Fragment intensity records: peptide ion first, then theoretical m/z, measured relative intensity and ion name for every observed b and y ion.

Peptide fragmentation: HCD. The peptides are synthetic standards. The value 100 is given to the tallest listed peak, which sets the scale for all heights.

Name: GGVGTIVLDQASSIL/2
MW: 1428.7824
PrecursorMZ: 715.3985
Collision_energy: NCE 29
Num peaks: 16
132.102 39 y1
214.119 14 b3
245.186 57 y2
271.140 14 b4
332.218 5 y3
419.250 6 y4
485.272 45 b6
490.287 5 y5
584.340 100 b7
618.346 8 y6
812.451 10 b9
940.510 27 b10
945.525 6 y9
1011.547 27 b11
1098.579 8 b12
1185.611 15 b13

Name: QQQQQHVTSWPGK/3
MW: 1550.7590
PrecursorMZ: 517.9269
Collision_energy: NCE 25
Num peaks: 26
147.113 29 y1
151.097 2 y3^2
204.134 11 y2
257.124 39 b2
287.653 2 y5^2
301.187 82 y3
338.177 4 y6^2
385.183 12 b3
387.711 2 y7^2
389.683 18 b6^2
439.217 14 b7^2
456.240 56 y8^2
487.266 13 y4
489.741 6 b8^2
520.270 79 y9^2
533.257 5 b9^2
574.298 29 y5
584.299 100 y10^2
626.297 5 b10^2
641.300 4 b5
648.328 100 y11^2
675.346 70 y6
703.334 15 b12^2
712.357 11 y12^2
774.414 26 y7
911.473 9 y8

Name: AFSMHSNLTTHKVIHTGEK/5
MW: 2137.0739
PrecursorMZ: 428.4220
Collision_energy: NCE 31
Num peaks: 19
147.113 82 y1
219.113 21 b2
276.155 8 y2
286.145 20 y5^2
333.177 45 y3
434.225 100 y4
456.269 16 y8^2
522.286 6 y14^3
524.799 54 y9^2
567.973 31 y15^3
571.283 54 y5
575.322 35 y10^2
625.846 35 y11^2
640.663 15 y17^3
682.388 8 y12^2
684.367 48 y6
782.926 41 y14^2
783.436 86 y7
911.531 48 y8

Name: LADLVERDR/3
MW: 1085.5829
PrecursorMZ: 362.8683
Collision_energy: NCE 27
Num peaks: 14
175.119 10 y1
185.128 4 b2
223.627 4 y3^2
288.148 1 y4^2
290.146 1 y2
300.155 3 b3
337.683 3 y5^2
394.225 44 y6^2
446.247 1 y3
451.738 55 y7^2
487.257 100 y8^2
575.290 1 y4
674.358 1 y5
787.442 1 y6